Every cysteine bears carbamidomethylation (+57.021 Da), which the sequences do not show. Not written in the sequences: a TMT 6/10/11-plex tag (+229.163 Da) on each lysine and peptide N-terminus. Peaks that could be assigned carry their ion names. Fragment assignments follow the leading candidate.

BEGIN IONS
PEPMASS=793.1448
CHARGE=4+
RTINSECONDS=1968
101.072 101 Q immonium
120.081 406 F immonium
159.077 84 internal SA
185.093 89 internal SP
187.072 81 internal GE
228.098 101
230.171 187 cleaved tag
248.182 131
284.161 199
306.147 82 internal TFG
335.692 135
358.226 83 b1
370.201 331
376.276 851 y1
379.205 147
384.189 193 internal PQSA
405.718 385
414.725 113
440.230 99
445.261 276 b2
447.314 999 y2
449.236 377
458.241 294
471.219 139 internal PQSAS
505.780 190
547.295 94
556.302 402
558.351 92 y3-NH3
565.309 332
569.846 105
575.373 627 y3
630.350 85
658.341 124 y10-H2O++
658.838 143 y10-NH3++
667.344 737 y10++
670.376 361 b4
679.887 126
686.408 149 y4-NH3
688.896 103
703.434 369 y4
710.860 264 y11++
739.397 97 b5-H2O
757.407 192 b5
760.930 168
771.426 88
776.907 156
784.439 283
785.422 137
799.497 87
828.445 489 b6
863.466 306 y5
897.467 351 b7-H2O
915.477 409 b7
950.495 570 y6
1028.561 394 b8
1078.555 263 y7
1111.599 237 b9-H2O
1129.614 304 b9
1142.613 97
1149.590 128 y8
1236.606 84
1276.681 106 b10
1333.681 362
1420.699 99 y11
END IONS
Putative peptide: QSPQSASLTFGEGTESPSAQSCQQAK
How sure: near certain
Runners-up: none
Formula: C126[13C]8H215N35[15N]2O49S
Calculated mass: 3168.5399 Da
Mass error: +3.2 ppm
Share of listed intensity explained: 67%
Bond coverage: 19 of 25
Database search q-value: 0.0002
Organism: Rattus norvegicus
Observed mass: 3168.550 Da
Residues whose order the peaks leave open: P3-Q4, G11-E15, P17-S18

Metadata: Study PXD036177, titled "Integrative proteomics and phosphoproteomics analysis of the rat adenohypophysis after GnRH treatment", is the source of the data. The sample material stems from Rattus norvegicus. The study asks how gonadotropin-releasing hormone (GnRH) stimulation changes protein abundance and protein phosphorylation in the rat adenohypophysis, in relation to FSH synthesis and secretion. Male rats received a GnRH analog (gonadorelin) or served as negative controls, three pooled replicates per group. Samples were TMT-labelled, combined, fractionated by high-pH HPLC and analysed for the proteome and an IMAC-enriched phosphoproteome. Proteolysis: trypsin. The spectra come from Q Exactive HF, and fragmentation was by HCD.